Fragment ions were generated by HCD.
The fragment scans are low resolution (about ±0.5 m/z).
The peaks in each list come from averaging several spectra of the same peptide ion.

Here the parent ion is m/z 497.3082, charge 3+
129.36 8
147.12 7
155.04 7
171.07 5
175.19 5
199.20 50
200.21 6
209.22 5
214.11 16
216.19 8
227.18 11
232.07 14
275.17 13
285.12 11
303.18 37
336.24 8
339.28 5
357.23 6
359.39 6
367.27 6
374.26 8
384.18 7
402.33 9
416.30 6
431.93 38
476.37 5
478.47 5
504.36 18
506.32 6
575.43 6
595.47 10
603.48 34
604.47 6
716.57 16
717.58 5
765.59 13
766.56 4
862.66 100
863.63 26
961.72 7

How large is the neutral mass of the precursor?
Neutral mass: 1488.903 Da; formula: (m/z − 1.00728) × 3.

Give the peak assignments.
y(1)+ 147.12 | a(2)+ 199.20 | b(2)-H2O+ 209.22 | b(2)+ 227.18 | y(3)+ 359.39 | y(8)++ 431.93 | y(4)-H2O+ 478.47 | y(5)+ 595.47 | y(7)+ 765.59 | y(7)+ 13C 766.56 | y(8)+ 862.66 | y(8)+ 13C 863.63 | y(9)+ 961.72

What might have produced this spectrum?
IISSGAVPGIVHVLK
P(correct): 99%
Close rivals: nothing close

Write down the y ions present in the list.
y1, y3, y5, y7, y8 and y9.